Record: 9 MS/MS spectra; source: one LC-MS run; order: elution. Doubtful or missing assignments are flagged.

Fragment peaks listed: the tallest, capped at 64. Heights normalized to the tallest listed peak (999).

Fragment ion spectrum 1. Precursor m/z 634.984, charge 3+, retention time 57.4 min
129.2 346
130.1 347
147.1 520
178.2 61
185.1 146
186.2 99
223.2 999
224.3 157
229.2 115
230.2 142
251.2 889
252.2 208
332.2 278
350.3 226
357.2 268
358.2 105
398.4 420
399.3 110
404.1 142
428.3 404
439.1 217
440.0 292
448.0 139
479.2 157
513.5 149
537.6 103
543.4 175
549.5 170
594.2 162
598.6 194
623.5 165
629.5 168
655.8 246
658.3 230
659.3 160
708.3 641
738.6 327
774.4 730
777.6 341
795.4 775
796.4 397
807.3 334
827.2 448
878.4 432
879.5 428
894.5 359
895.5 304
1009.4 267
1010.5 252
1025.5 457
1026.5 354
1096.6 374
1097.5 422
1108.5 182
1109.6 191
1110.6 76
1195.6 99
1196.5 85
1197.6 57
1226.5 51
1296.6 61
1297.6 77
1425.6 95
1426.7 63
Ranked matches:
* HLVEN[+0.9840]NVAMVHDDAPLK | 65%
* HLVENN[+0.9840]VAMVHDDAPLK | 35%
Organism: Danio rerio
Neutral mass: 1901.930 Da
Assigned peaks (first sequence):
129.2 346 y1-H2O
130.1 347 y1-NH3
147.1 520 y1
178.2 61 ?
185.1 146 ?
186.2 99 ?
223.2 999 a2
224.3 157 ?
229.2 115 ?
230.2 142 ?
251.2 889 b2
252.2 208 ?
332.2 278 b3-H2O
350.3 226 b3
357.2 268 y3
358.2 105 ?
398.4 420 y7++
399.3 110 ?
404.1 142 b7++
428.3 404 y4
439.1 217 ?
440.0 292 b8++
448.0 139 y8++
479.2 157 b4
513.5 149 y9++
537.6 103 ?
543.4 175 y5
549.5 170 ?
594.2 162 b5
598.6 194 y11++
623.5 165 b11++
629.5 168 ?
655.8 246 ?
658.3 230 y6
659.3 160 ?
708.3 641 b6
738.6 327 b13++
774.4 730 ?
777.6 341 y14++
795.4 775 y7
796.4 397 y7 iso1
807.3 334 b7
827.2 448 y15++
878.4 432 b8
879.5 428 ?
894.5 359 y8
895.5 304 ?
1009.4 267 b9
1010.5 252 ?
1025.5 457 y9
1026.5 354 y9 iso1
1096.6 374 y10
1097.5 422 ?
1108.5 182 b10
1109.6 191 ?
1110.6 76 ?
1195.6 99 y11
1196.5 85 y11 iso1
1197.6 57 ?
1226.5 51 ?
1296.6 61 ?
1297.6 77 ?
1425.6 95 ?
1426.7 63 ?

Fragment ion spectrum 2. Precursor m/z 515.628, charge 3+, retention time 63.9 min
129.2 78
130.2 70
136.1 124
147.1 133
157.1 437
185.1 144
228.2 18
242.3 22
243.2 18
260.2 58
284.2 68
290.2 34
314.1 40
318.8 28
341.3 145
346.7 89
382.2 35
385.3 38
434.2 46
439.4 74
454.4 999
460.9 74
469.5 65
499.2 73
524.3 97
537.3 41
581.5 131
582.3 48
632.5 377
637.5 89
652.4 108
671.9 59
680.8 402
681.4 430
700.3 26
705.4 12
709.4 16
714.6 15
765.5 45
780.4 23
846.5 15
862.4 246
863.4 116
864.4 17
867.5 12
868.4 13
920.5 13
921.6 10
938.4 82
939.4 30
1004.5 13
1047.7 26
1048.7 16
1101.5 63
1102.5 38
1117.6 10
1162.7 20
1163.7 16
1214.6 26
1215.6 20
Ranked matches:
* ALPTDK[+57.0215]PLASAYLK | 70%
* ALPTD[+57.0215]KPLASAYLK | 5%
Neutral mass: 1543.862 Da
Assigned peaks (first sequence):
129.2 78 y1-H2O
130.2 70 ?
136.1 124 Imm-Y
147.1 133 y1
157.1 437 a2
185.1 144 b2
228.2 18 ?
242.3 22 y2-H2O
243.2 18 ?
260.2 58 y2
284.2 68 ?
290.2 34 ?
314.1 40 ?
318.8 28 ?
341.3 145 ?
346.7 89 ?
382.2 35 ?
385.3 38 ?
434.2 46 ?
439.4 74 ?
454.4 999 y12+++
460.9 74 ?
469.5 65 ?
499.2 73 ?
524.3 97 y9++
537.3 41 ?
581.5 131 y5 or y10++
582.3 48 ?
632.5 377 y11++
637.5 89 ?
652.4 108 y6
671.9 59 y12-H2O++
680.8 402 ?
681.4 430 y12++
700.3 26 ?
705.4 12 ?
709.4 16 ?
714.6 15 ?
765.5 45 y7
780.4 23 b7
846.5 15 ?
862.4 246 y8
863.4 116 y8 iso1
864.4 17 ?
867.5 12 ?
868.4 13 ?
920.5 13 ?
921.6 10 ?
938.4 82 ?
939.4 30 ?
1004.5 13 ?
1047.7 26 y9
1048.7 16 y9 iso1
1101.5 63 ?
1102.5 38 ?
1117.6 10 ?
1162.7 20 y10
1163.7 16 y10 iso1
1214.6 26 ?
1215.6 20 ?

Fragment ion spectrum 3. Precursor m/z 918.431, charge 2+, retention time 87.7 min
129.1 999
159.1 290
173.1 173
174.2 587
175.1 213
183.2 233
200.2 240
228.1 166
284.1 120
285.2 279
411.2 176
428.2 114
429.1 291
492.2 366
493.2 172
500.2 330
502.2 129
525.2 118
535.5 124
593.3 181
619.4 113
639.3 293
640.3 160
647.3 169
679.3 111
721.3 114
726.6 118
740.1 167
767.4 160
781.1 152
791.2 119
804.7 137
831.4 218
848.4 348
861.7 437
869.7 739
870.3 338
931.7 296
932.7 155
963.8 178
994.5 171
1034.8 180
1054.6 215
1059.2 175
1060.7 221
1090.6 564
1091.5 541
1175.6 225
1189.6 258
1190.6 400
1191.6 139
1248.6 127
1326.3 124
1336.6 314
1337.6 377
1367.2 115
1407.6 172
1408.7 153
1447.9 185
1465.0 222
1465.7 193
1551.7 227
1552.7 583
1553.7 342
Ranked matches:
* [+57.0215]-VQSGAFVC[+57.0215]YQFPGYR | 70%
Neutral mass: 1834.847 Da
Assigned peaks:
129.1 999 a1
159.1 290 ?
173.1 173 ?
174.2 587 ?
175.1 213 ?
183.2 233 ?
200.2 240 ?
228.1 166 ?
284.1 120 ?
285.2 279 b2
411.2 176 b4-H2O
428.2 114 ?
429.1 291 b4
492.2 366 y4
493.2 172 ?
500.2 330 b5
502.2 129 ?
525.2 118 ?
535.5 124 ?
593.3 181 ?
619.4 113 a6
639.3 293 y5
640.3 160 y5 iso1
647.3 169 b6
679.3 111 ?
721.3 114 ?
726.6 118 ?
740.1 167 ?
767.4 160 y6
781.1 152 ?
791.2 119 ?
804.7 137 ?
831.4 218 ?
848.4 348 ?
861.7 437 ?
869.7 739 ?
870.3 338 ?
931.7 296 ?
932.7 155 ?
963.8 178 ?
994.5 171 ?
1034.8 180 ?
1054.6 215 ?
1059.2 175 ?
1060.7 221 ?
1090.6 564 y8
1091.5 541 ?
1175.6 225 ?
1189.6 258 y9
1190.6 400 ?
1191.6 139 ?
1248.6 127 ?
1326.3 124 ?
1336.6 314 y10
1337.6 377 ?
1367.2 115 ?
1407.6 172 y11
1408.7 153 y11 iso1
1447.9 185 ?
1465.0 222 ?
1465.7 193 ?
1551.7 227 y13
1552.7 583 ?
1553.7 342 ?

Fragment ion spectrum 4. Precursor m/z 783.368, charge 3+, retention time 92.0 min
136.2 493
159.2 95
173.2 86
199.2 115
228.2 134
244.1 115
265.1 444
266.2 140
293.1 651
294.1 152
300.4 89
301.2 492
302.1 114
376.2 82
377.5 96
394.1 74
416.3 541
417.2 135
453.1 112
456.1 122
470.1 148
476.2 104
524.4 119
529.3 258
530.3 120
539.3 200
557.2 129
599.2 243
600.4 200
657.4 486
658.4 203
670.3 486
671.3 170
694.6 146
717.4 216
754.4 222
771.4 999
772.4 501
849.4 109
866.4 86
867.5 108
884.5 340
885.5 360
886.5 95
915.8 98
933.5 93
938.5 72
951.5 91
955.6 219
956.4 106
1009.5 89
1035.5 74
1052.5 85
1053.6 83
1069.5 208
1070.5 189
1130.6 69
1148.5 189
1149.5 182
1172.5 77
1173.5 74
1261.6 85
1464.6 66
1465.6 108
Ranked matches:
* YEYTYETESLNALNGAIN[+0.9840]GPK | 98%
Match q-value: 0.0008
Organism: Danio rerio
Neutral mass: 2347.082 Da
Assigned peaks:
136.2 493 Imm-Y
159.2 95 ?
173.2 86 ?
199.2 115 ?
228.2 134 ?
244.1 115 y2
265.1 444 a2
266.2 140 ?
293.1 651 b2
294.1 152 ?
300.4 89 ?
301.2 492 y3
302.1 114 ?
376.2 82 ?
377.5 96 ?
394.1 74 ?
416.3 541 y4
417.2 135 y4 iso1
453.1 112 ?
456.1 122 b3
470.1 148 ?
476.2 104 ?
524.4 119 ?
529.3 258 y5
530.3 120 y5 iso1
539.3 200 b4-H2O
557.2 129 b4
599.2 243 ?
600.4 200 y6
657.4 486 y7
658.4 203 y7 iso1
670.3 486 ?
671.3 170 ?
694.6 146 ?
717.4 216 ?
754.4 222 y8-NH3
771.4 999 y8
772.4 501 y8 iso1
849.4 109 b6
866.4 86 ?
867.5 108 y9-NH3
884.5 340 y9
885.5 360 ?
886.5 95 ?
915.8 98 ?
933.5 93 ?
938.5 72 ?
951.5 91 ?
955.6 219 y10
956.4 106 y10 iso1
1009.5 89 ?
1035.5 74 ?
1052.5 85 y11-NH3
1053.6 83 ?
1069.5 208 y11
1070.5 189 ?
1130.6 69 ?
1148.5 189 b9-H2O
1149.5 182 ?
1172.5 77 ?
1173.5 74 ?
1261.6 85 ?
1464.6 66 b12
1465.6 108 ?

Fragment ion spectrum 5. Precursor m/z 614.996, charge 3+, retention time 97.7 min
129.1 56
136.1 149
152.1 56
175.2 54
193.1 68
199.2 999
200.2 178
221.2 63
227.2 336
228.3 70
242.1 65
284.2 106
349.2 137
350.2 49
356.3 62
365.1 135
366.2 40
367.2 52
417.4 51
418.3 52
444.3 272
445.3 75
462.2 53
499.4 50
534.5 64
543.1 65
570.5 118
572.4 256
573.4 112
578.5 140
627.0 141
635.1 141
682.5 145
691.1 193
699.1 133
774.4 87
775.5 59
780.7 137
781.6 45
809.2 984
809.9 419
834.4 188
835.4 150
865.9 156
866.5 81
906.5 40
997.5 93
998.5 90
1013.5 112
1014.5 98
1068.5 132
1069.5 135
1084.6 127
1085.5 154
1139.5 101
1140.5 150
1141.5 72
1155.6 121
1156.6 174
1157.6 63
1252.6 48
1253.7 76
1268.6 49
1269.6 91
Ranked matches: none found
Neutral mass: 1841.966 Da

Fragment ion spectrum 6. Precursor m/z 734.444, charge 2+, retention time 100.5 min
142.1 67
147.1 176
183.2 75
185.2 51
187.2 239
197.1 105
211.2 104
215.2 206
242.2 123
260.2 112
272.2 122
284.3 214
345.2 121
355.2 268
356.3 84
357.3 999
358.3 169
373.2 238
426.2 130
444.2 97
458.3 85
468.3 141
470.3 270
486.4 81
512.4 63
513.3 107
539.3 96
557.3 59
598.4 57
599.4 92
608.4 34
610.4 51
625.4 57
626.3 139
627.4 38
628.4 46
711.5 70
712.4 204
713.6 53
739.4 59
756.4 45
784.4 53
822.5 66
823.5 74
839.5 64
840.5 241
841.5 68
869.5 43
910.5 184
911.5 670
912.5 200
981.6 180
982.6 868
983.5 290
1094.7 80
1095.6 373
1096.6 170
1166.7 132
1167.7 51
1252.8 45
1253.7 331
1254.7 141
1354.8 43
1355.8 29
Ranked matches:
* LTSALAAQLQ[+0.9840]IPIK | 90%
* LTSALAAQ[+0.9840]LQIPIK | 5%
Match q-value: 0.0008
Neutral mass: 1466.873 Da
Assigned peaks (first sequence):
142.1 67 ?
147.1 176 y1
183.2 75 ?
185.2 51 ?
187.2 239 a2
197.1 105 b2-H2O
211.2 104 ?
215.2 206 b2
242.2 123 y2-H2O
260.2 112 y2
272.2 122 ?
284.3 214 b3-H2O
345.2 121 a4
355.2 268 b4-H2O
356.3 84 b4-H2O iso1
357.3 999 y3
358.3 169 y3 iso1
373.2 238 b4
426.2 130 ?
444.2 97 ?
458.3 85 a5
468.3 141 b5-H2O
470.3 270 y4
486.4 81 b5
512.4 63 ?
513.3 107 ?
539.3 96 b6-H2O
557.3 59 b6
598.4 57 ?
599.4 92 y5
608.4 34 ?
610.4 51 b7-H2O
625.4 57 ?
626.3 139 ?
627.4 38 ?
628.4 46 b7
711.5 70 ?
712.4 204 y6
713.6 53 y6 iso1
739.4 59 b8-NH3
756.4 45 b8
784.4 53 ?
822.5 66 y7-H2O
823.5 74 y7-NH3
839.5 64 ?
840.5 241 y7
841.5 68 ?
869.5 43 b9
910.5 184 ?
911.5 670 y8
912.5 200 y8 iso1
981.6 180 ?
982.6 868 y9
983.5 290 y9 iso1
1094.7 80 b11-NH3
1095.6 373 y10
1096.6 170 y10 iso1
1166.7 132 y11
1167.7 51 y11 iso1
1252.8 45 ?
1253.7 331 y12
1254.7 141 y12 iso1
1354.8 43 y13
1355.8 29 y13 iso1

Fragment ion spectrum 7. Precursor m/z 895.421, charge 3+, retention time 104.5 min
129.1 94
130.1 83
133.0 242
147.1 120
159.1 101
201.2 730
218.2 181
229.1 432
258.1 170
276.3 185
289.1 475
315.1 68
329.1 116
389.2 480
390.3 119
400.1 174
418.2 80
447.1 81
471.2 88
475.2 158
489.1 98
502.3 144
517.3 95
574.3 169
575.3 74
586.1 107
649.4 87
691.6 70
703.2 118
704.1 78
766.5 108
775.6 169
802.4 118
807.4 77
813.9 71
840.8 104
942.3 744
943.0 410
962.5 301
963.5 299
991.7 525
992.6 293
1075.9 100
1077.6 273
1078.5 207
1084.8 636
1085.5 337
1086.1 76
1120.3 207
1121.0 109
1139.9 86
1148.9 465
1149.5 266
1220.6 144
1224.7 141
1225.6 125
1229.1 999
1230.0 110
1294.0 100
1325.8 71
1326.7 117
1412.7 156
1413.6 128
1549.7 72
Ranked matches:
* VEC[+57.0215]GAWVGFEHSTFN[+0.9840]GQQFILEK | 80%
* VEC[+57.0215]GAWVGFEHSTFNGQ[+0.9840]QFILEK | 10%
* VEC[+57.0215]GAWVGFEHSTFNGQQ[+0.9840]FILEK | 10%
Organism: Danio rerio
Neutral mass: 2683.241 Da
Assigned peaks (first sequence):
129.1 94 y1-H2O
130.1 83 ?
133.0 242 ?
147.1 120 y1
159.1 101 Imm-W
201.2 730 a2
218.2 181 ?
229.1 432 b2
258.1 170 y2-H2O
276.3 185 y2
289.1 475 ?
315.1 68 ?
329.1 116 ?
389.2 480 b3 or y3
390.3 119 ?
400.1 174 ?
418.2 80 a4
447.1 81 ?
471.2 88 ?
475.2 158 ?
489.1 98 ?
502.3 144 y4
517.3 95 b5 or y13+++
574.3 169 ?
575.3 74 ?
586.1 107 ?
649.4 87 y5
691.6 70 ?
703.2 118 b6
704.1 78 ?
766.5 108 y13-H2O++ or y20+++
775.6 169 y13++
802.4 118 b7
807.4 77 ?
813.9 71 ?
840.8 104 ?
942.3 744 y16++
943.0 410 ?
962.5 301 y8
963.5 299 ?
991.7 525 y17++
992.6 293 ?
1075.9 100 ?
1077.6 273 y9
1078.5 207 y9 iso1
1084.8 636 y18++
1085.5 337 ?
1086.1 76 ?
1120.3 207 y19++
1121.0 109 ?
1139.9 86 ?
1148.9 465 y20++ or b20++
1149.5 266 ?
1220.6 144 ?
1224.7 141 y10
1225.6 125 y10 iso1
1229.1 999 ?
1230.0 110 ?
1294.0 100 ?
1325.8 71 y11
1326.7 117 ?
1412.7 156 y12
1413.6 128 y12 iso1
1549.7 72 y13

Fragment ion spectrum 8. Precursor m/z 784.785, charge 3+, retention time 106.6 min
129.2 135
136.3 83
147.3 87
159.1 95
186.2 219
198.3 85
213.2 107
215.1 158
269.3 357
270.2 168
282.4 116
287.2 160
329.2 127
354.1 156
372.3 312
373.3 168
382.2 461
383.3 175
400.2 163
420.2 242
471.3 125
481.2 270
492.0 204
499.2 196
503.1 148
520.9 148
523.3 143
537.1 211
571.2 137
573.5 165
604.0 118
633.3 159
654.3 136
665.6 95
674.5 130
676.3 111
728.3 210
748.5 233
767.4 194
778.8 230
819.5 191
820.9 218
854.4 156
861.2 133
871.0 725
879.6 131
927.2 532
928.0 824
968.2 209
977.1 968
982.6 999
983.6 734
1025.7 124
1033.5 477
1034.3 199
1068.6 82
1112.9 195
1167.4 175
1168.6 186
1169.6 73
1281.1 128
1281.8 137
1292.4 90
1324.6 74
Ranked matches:
* AGGTIVITASSILGKPPPTAVWSK isolated at M+1 | 99%
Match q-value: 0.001
Organism: Danio rerio
Neutral mass: 2351.333 Da (M+1 peak)
Assigned peaks:
129.2 135 b2 or y1-H2O
136.3 83 ?
147.3 87 y1
159.1 95 Imm-W
186.2 219 b3
198.3 85 ?
213.2 107 ?
215.1 158 ?
269.3 357 ?
270.2 168 ?
282.4 116 ?
287.2 160 b4
329.2 127 ?
354.1 156 ?
372.3 312 ?
373.3 168 ?
382.2 461 b5-H2O
383.3 175 ?
400.2 163 b5
420.2 242 y3
471.3 125 ?
481.2 270 b6-H2O
492.0 204 y9++
499.2 196 b6
503.1 148 ?
520.9 148 ?
523.3 143 ?
537.1 211 ?
571.2 137 ?
573.5 165 ?
604.0 118 ?
633.3 159 ?
654.3 136 ?
665.6 95 ?
674.5 130 ?
676.3 111 ?
728.3 210 ?
748.5 233 ?
767.4 194 ?
778.8 230 precursor-H2O+++
819.5 191 ?
820.9 218 ?
854.4 156 ?
861.2 133 ?
871.0 725 ?
879.6 131 ?
927.2 532 y18++
928.0 824 ?
968.2 209 ?
977.1 968 y19++
982.6 999 y9
983.6 734 y9 iso1
1025.7 124 ?
1033.5 477 y20++
1034.3 199 ?
1068.6 82 ?
1112.9 195 ?
1167.4 175 y11
1168.6 186 ?
1169.6 73 ?
1281.1 128 ?
1281.8 137 ?
1292.4 90 ?
1324.6 74 ?

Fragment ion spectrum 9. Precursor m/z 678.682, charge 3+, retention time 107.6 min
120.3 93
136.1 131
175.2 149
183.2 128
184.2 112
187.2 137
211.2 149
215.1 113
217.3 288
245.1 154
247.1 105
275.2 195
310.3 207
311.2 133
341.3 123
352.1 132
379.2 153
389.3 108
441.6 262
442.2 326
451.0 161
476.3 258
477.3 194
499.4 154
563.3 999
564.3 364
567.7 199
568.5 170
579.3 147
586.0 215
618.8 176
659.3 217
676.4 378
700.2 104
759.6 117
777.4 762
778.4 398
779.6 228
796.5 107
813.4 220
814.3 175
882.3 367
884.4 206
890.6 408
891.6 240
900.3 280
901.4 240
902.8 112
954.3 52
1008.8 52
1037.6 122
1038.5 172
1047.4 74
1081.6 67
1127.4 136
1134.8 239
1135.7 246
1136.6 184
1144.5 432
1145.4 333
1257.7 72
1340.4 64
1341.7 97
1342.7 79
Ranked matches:
* [+42.0106]-IHYENNSPFLTISSITR | 45%
Neutral mass: 2033.024 Da
Assigned peaks:
120.3 93 ?
136.1 131 Imm-Y
175.2 149 y1
183.2 128 ?
184.2 112 ?
187.2 137 ?
211.2 149 ?
215.1 113 ?
217.3 288 ?
245.1 154 ?
247.1 105 ?
275.2 195 b2-H2O
310.3 207 ?
311.2 133 ?
341.3 123 ?
352.1 132 ?
379.2 153 ?
389.3 108 y3 or y7++
441.6 262 ?
442.2 326 ?
451.0 161 ?
476.3 258 y4
477.3 194 ?
499.4 154 b8++
563.3 999 y5
564.3 364 y5 iso1
567.7 199 y10++
568.5 170 ?
579.3 147 ?
586.0 215 ?
618.8 176 ?
659.3 217 y6-NH3 or y12-H2O++
676.4 378 y6
700.2 104 ?
759.6 117 ?
777.4 762 y7
778.4 398 y7 iso1
779.6 228 ?
796.5 107 ?
813.4 220 b6
814.3 175 ?
882.3 367 b7-H2O
884.4 206 ?
890.6 408 y8
891.6 240 y8 iso1
900.3 280 b7
901.4 240 ?
902.8 112 ?
954.3 52 ?
1008.8 52 ?
1037.6 122 y9
1038.5 172 ?
1047.4 74 ?
1081.6 67 ?
1127.4 136 b9-NH3
1134.8 239 ?
1135.7 246 ?
1136.6 184 ?
1144.5 432 b9
1145.4 333 b9 iso1
1257.7 72 b10
1340.4 64 ?
1341.7 97 ?
1342.7 79 ?

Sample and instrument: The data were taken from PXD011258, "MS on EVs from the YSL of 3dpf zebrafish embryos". Sample organism: Danio rerio. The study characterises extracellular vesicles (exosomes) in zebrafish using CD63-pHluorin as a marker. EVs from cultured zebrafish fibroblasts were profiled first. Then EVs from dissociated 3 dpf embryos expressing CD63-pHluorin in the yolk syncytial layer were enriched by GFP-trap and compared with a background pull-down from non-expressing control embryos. Sample details: material: extracellular vesicles. Cleavage enzyme: trypsin. Recorded with HCD fragmentation (instrument: LTQ Orbitrap). The fragment scans are low resolution (about ±0.5 m/z).